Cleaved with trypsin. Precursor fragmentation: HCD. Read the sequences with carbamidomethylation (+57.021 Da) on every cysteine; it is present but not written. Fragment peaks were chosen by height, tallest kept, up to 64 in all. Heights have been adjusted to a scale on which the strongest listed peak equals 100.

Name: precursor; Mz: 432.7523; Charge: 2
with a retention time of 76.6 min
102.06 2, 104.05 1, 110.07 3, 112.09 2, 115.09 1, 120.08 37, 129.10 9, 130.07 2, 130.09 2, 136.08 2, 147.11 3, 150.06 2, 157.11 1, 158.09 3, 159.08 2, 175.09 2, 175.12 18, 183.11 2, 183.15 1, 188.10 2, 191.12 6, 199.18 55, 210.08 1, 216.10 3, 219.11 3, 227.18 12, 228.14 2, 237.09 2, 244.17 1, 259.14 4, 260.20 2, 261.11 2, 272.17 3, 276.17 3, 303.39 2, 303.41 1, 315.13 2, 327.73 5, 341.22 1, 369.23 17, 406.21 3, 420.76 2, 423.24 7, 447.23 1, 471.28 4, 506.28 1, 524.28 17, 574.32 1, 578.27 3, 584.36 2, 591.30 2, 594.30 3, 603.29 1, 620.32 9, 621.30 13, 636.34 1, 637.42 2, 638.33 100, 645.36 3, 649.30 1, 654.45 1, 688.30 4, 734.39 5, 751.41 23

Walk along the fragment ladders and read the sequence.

Precursor at m/z 432.7523 and 2+, hence neutral mass 863.490 Da.

Stepping through the y ions from the C-terminus, beginning from water plus a proton (19.018):
y1 175.12: +156.10 = R
y2 276.17: +101.05 = T
y3 423.24: +147.07 = F
y4 524.28: +101.04 = T
y5 638.33: +114.05 = N
y6 751.41: +113.08 = L/I
Beyond the last y ion, up to the whole peptide (MH+): 113.09 = L/I

b series read N-terminus first; origin at a proton (1.007):
b2 227.18: +226.17 = tentatively L/I + L/I
b3 341.22: +114.04 = N

Matched to LLNTFTR, 863.487 Da calc. The steps do not tell L from I, so the letters chosen there are not shown by the ladders.

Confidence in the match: high, 99%
Peaks accounted for: 175.12 y_1; 276.17 y_2; 423.24 y_3; 524.28 y_4; 638.33 y_5; 751.41 y_6; 227.18 b_2; 341.22 b_3; 157.11 y_1-H2O; 158.09 y_1-NH3; 259.14 y_2-NH3; 406.21 y_3-NH3; 506.28 y_4-H2O; 620.32 y_5-H2O; 621.30 y_5-NH3; 734.39 y_6-NH3; 199.18 a_2; 188.10 internal-NT-CO; 216.10 internal-NT; 228.14 internal-LN; 112.09 imm. R-NH3; 120.08 imm. F